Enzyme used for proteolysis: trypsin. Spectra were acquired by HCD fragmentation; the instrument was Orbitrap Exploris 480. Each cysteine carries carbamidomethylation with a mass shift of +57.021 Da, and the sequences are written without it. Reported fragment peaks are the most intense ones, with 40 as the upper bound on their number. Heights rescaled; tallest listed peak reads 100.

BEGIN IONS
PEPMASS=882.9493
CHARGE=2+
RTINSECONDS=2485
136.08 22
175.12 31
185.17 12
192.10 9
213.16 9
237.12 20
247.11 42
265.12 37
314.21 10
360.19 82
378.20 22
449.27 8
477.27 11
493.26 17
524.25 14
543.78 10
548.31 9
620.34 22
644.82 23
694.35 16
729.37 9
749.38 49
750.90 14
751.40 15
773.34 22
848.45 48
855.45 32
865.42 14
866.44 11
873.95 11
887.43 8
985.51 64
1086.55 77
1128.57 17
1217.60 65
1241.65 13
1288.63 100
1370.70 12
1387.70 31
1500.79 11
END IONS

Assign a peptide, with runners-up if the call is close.
1. YTLVAMTHVETSTGVR (almost certain, 99%)

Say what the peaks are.
y(12) 1288.63
b(3)-H2O 360.19
y(10) 1086.55
y(11) 1217.60
y(9) 985.51
y(7) 749.38
y(8) 848.45
b(2)-H2O 247.11
b(2) 265.12
y(1) 175.12
y(13) 1387.70
y(12)++ 644.82
immonium Y 136.08
y(6) 620.34
b(3) 378.20
a(2) 237.12
y(9)++ 493.26
y(13)++ 694.35
y(14)++ M+1 751.40
y(14)++ 750.90
internal-LV-CO 185.17
b(4) 477.27
parent-H2O++ 873.95
y(14) 1500.79
internal-TLV 314.21
y(10)++ 543.78
b(5) 548.31
internal-LV 213.16

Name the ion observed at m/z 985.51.
Peak m/z 985.51 -> y(9): the last 9 residues (HVETSTGVR), charge 1+.

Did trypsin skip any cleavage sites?
No missed cleavages.

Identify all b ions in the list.
b2, b3, b4 and b5.